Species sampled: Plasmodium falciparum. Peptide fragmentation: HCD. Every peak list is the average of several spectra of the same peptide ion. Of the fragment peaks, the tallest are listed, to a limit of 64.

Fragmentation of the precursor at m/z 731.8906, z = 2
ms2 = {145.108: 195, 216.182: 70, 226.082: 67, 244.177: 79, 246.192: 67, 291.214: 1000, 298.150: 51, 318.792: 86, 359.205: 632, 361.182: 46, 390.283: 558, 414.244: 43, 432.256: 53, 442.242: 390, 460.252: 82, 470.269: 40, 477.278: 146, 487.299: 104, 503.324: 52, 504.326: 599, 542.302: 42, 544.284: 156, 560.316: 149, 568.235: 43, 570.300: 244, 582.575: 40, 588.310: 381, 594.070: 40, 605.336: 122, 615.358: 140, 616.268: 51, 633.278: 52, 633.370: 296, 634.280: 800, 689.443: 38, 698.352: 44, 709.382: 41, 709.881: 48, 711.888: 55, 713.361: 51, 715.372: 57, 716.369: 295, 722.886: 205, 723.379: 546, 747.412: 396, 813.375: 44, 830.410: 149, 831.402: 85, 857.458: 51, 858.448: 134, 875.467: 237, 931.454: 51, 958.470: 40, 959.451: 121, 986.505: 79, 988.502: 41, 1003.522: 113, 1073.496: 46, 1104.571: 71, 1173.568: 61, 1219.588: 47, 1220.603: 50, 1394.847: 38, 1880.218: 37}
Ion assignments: 145.108 -> intact tag; 216.182 -> a1; 244.177 -> b1; 291.214 -> y1; 359.205 -> b2; 390.283 -> y2; 432.256 -> a3; 442.242 -> b3-18; 460.252 -> b3; 487.299 -> y3-17; 504.326 -> y3; 544.284 -> y8-17^2; 560.316 -> a4; 570.300 -> b4-18; 588.310 -> b4; 615.358 -> y4-18; 633.370 -> y4; 698.352 -> b5-18; 716.369 -> b5; 722.886 -> prec-18^2; 723.379 -> prec-17^2; 747.412 -> y5; 830.410 -> b6; 831.402 -> b6 isotope; 857.458 -> y6-18; 858.448 -> y6-17; 875.467 -> y6; 931.454 -> a7; 959.451 -> b7; 986.505 -> y7-17; 1003.522 -> y7; 1073.496 -> b8; 1104.571 -> y8
Interpretation: [iTRAQ4plex]-VDTQQNENVK[iTRAQ4plex]
Confidence in the match: confident
Modified residues: an iTRAQ 4-plex tag on the N-terminus and an iTRAQ 4-plex tag on K10
Intensity explained: 76%
Bonds covered: 9 of 9